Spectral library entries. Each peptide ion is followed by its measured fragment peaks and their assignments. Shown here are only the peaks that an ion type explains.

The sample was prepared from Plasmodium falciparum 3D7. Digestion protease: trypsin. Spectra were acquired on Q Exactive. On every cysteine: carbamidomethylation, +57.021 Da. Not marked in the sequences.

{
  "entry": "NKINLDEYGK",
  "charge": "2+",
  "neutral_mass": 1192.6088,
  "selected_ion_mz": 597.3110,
  "mass_to_charge": [130.087,136.076,147.113,186.124,204.135,225.136,226.118,243.145,338.220,339.206,356.229,367.198,472.206,478.230,496.238,540.294,611.263,838.396,951.472,1193.616],
  "ab": [3,10,16,3,25,5,49,41,16,11,39,39,7,10,32,10,9,99,100,62],
  "assignment": ["y1-NH3","Imm-Y","y1","y2-H2O","y2","b2-H2O","b2-NH3","b2","b3-H2O","b3-NH3","b3","y3","internal NLDE","y4-H2O","y4","y9^2","y5","y7","y8","prec"]
}
Posterior probability: 99%

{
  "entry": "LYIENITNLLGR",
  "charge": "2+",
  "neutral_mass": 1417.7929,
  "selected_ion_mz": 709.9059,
  "mass_to_charge": [136.076,175.120,200.139,215.140,216.099,228.135,232.140,243.134,244.093,249.160,277.155,329.182,345.223,357.178,390.235,572.354,673.399,786.480,900.533,1029.573,1142.657],
  "ab": [83,7,3,6,9,3,28,13,4,100,71,7,15,15,7,16,92,18,47,77,39],
  "assignment": ["Imm-Y","y1","internal NI-CO","internal IT","internal TN","internal NI","y2","internal IE","internal EN","a2","b2","internal NIT","y3","internal IEN","b3","y5","y6","y7","y8","y9","y10"]
}
Posterior probability: 99%

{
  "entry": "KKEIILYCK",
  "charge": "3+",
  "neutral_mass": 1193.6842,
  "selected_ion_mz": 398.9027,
  "mass_to_charge": [129.102,130.087,133.043,136.076,147.113,250.166,257.196,289.132,290.117,307.143,371.232,437.187,470.207,471.328,481.312,482.292,499.324,583.292,584.412,612.408],
  "ab": [29,14,4,23,14,4,5,7,4,72,3,12,73,14,5,3,20,74,100,12],
  "assignment": ["b2^2","y1-NH3","Imm-C(cam)","Imm-Y","y1","b4^2","b2","y2-H2O","y2-NH3","y2","internal KEI","internal LYC","y3","a4","b4-H2O","b4-NH3","b4","y4","a5","b5"]
}
Posterior probability: 99%

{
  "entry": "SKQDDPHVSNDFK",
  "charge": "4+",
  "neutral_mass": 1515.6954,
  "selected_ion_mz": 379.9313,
  "mass_to_charge": [129.103,130.086,147.113,187.108,198.124,199.108,207.124,209.140,216.135,221.602,230.114,231.062,235.120,237.135,244.093,276.170,277.156,294.181,326.183,334.187,344.193,359.119,409.208,421.222,442.196,445.708,454.219,459.218,487.217,497.735,535.261,557.225,574.247,593.259,610.284,650.286,692.326,709.352,829.386,846.411,926.437,943.466],
  "ab": [100,24,38,4,10,4,12,6,28,2,8,2,98,9,3,10,2,91,5,12,13,8,10,6,9,5,3,15,14,10,3,8,29,14,9,12,19,16,21,13,31,21],
  "assignment": ["y1-H2O","y1-NH3","y1","internal VS","b2-H2O","b2-NH3","internal PH-CO","internal HV-CO","b2","b4-NH3^2","b4^2","internal DD","internal PH","internal HV","internal QD","y2-H2O","y2-NH3","y2","b3-H2O","internal PHV","b3","internal QDD","y3","internal PHVS","b4-NH3","b8-NH3^2","b8^2","b4","internal KQDD","b9^2","internal PHVSN","b5-NH3","b5","y5-NH3","y5","internal PHVSND","y6-NH3","y6","y7-NH3","y7","y8-NH3","y8"]
}
Posterior probability: 99%